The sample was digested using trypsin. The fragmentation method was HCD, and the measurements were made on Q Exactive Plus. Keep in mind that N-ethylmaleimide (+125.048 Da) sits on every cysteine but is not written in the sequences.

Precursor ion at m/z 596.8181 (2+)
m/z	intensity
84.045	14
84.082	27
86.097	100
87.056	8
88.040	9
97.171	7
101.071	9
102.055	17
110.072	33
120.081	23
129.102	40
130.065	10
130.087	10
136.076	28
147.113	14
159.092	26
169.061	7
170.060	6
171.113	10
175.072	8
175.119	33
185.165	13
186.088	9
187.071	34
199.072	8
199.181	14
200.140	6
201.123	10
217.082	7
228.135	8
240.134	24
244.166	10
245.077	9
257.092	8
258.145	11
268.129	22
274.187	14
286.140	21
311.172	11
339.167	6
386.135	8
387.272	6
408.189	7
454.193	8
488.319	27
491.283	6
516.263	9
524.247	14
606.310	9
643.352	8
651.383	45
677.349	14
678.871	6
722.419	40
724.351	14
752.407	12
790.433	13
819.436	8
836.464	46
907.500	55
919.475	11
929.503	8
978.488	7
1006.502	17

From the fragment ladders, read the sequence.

A neutral mass of 1191.622 Da follows from the precursor at m/z 596.8181 with charge 2+.

Start at 19.018 (water plus a proton) and follow the y series from the C-terminus:
y1 175.119: +156.101 = R
y2 274.187: +99.068 = V
y3 387.272: +113.085 = L/I
y4 488.319: +101.047 = T
y5 651.383: +163.064 = Y
y6 722.419: +71.036 = A
y7 836.464: +114.045 = N
y8 907.500: +71.036 = A
The last y ion falls 285.13 short of MH+, which corresponds to a gap that could be E + R, or V + W

b series from the N-terminal end, starting value H+ (1.007):
b? 187.071: +186.064 = a gap that could be W, or A + D, or E + G
b? 286.140: +99.069 = V

These steps get as far as {186.064}VANAYTLVR, leaving the gaps open. Any L could be I.

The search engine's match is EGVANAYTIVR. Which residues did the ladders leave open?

EG accounts for the 186.064 gap (calc. 186.064).
Its calculated mass is 1191.625 Da, and the precursor gives 1191.622.

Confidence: high
Fragment annotation:
175.119: y1
274.187: y2
387.272: y3
488.319: y4
651.383: y5
722.419: y6
836.464: y7
907.500: y8
187.071: b2
286.140: b3
819.436: y7-NH3
169.061: b2-H2O
268.129: b3-H2O
339.167: b4-H2O
454.193: b5-NH3
524.247: b6-H2O
102.055: a1
258.145: a3
171.113: int VA
186.088: int AN
228.135: int GVA
84.045: imm E-H2O
86.097: imm L/I
87.056: imm N
136.076: imm Y